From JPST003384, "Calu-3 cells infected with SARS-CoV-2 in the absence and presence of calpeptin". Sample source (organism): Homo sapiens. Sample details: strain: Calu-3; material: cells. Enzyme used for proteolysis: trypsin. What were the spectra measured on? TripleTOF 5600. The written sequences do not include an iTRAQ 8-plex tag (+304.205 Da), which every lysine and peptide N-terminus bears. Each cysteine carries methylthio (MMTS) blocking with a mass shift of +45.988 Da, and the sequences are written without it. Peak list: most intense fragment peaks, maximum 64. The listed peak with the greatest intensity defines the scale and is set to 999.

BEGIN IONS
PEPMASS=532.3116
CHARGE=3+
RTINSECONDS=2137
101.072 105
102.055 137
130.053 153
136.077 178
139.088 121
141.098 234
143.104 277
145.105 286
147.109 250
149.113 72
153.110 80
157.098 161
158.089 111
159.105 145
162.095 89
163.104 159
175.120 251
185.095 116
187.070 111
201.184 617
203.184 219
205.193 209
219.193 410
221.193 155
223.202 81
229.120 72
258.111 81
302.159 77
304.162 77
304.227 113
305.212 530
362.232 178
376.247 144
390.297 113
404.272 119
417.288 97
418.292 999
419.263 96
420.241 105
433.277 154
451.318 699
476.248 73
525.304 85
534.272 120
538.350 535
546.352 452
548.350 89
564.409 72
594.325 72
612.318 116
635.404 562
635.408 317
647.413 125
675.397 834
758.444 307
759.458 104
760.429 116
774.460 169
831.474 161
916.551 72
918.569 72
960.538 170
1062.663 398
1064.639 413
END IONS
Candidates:
- IQEVGEPSK (prob. 99%)
Molecular formula: C56[13C]14H119N17[15N]2O22
Calculated monoisotopic mass: 1593.9187 Da
Share of listed intensity explained: 40%
Backbone bonds with an ion: 8 of 8
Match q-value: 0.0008
Taxon: Homo sapiens
Neutral mass: 1593.913 Da
Stretches of unproven order: none
Ions assigned:
- y1 +K, 451.318
- y2 +S, 538.350
- y3 +P, 635.404
- b1 +I, 418.292
- b2 +Q, 546.352
- b3 +E, 675.397
- b4 +V, 774.460
- b5 +G, 831.474
- b6 +E, 960.538
- a1, 390.297
- a3, 647.413
- immonium Q, 101.072
- immonium E, 102.055
- whole tag, 305.212